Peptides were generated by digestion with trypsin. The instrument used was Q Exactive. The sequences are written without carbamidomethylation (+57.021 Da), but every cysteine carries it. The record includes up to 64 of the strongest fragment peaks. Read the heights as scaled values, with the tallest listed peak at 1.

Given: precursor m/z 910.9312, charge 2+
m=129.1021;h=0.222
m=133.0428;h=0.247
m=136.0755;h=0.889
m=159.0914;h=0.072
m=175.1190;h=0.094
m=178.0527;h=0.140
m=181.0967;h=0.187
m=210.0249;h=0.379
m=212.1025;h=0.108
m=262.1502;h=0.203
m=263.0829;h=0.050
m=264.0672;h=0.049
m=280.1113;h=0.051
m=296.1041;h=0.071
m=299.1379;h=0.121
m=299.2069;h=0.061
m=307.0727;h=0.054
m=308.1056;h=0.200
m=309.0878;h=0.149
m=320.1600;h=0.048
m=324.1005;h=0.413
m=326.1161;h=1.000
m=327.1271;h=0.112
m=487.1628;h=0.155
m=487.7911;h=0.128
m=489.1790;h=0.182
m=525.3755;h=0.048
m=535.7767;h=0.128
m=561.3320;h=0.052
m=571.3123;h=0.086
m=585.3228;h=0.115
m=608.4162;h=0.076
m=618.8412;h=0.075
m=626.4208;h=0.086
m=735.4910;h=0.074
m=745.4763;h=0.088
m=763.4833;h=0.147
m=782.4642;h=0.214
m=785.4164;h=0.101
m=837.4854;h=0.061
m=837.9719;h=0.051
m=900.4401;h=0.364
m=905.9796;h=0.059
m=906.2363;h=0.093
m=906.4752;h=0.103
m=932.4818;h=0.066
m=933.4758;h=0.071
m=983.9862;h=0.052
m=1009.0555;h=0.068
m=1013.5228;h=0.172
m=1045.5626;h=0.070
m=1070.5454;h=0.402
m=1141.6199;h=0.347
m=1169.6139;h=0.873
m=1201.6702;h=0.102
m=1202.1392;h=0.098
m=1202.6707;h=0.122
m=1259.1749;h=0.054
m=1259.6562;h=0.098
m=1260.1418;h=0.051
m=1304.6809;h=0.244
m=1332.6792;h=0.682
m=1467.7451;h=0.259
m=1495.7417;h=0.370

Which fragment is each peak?
  326.12 y2
  489.18 y3
  785.42 b7
  900.44 b8
  1013.52 b9
  1070.55 b10
  535.78 b10^2+
  1169.61 b11
  1332.68 b12
  1495.74 b13
  308.11 y2-H2O
  1141.62 a11
  1304.68 a12
  1467.75 a13
  296.10 internal YC-CO
  320.16 internal GVY
  324.10 internal YC
  487.16 internal YYC
  133.04 immonium C(cam)
  136.08 immonium Y

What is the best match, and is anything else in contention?
- ISRVEAEDLGVYYCF | 99%

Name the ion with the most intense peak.
m/z 326.1161 is identified as y2, representing the last 2 residues (CF), charge 1+.

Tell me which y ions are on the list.
y2 and y3.

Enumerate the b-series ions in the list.
b7, b8, b9, b10, b11, b12 and b13.

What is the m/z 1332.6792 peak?
At m/z 1332.6792: b12, corresponding to the first 12 residues (ISRVEAEDLGVY), charge 1+.